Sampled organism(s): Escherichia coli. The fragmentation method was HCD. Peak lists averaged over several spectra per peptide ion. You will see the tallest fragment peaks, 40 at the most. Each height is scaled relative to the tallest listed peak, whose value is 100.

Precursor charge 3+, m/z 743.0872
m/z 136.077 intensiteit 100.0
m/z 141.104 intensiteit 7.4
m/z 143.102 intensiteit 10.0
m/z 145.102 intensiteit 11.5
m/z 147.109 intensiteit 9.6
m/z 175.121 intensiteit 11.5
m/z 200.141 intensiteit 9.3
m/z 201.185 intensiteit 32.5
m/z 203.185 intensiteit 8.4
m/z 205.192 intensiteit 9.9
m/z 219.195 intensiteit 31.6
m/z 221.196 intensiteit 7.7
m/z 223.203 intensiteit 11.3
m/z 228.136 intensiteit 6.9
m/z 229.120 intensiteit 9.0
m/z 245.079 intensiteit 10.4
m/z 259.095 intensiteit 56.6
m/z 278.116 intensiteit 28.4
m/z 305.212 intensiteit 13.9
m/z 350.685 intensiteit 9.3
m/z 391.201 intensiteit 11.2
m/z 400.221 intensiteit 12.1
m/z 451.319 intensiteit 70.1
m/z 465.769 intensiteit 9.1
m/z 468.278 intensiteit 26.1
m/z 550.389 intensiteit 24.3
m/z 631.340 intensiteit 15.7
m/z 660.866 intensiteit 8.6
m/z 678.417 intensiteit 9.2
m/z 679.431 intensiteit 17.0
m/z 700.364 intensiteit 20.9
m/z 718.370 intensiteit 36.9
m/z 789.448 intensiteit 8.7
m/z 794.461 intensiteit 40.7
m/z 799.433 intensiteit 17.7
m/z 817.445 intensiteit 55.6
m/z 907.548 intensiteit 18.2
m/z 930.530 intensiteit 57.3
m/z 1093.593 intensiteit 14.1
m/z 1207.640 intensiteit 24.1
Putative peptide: [iTRAQ8plex]-YYSVIYNLIDEVK[iTRAQ8plex] (very strong)
Modifications: an iTRAQ 8-plex tag on the N-terminus and an iTRAQ 8-plex tag on K13
Protein: Translation initiation factor IF-2 (infB, P0A705)
Location: 767-779
Taxon: Escherichia coli
Fragment assignments: y1 at 451.319; y2 at 550.389; y3 at 679.431; y4 at 794.461; y5 at 907.548; b1 at 468.278; b2 at 631.340; b3 at 718.370; b4 at 817.445; b5 at 930.530; b6 at 1093.593; b7 at 1207.640; b3-H2O at 700.364; b4-H2O at 799.433; a4 at 789.448; int(NL-CO) at 200.141; int(NL) at 228.136; int(ID) at 229.120; int(DE) at 245.079; int(YN) at 278.116; int(IYN) at 391.201; imm. Y at 136.077; tag ion at 305.212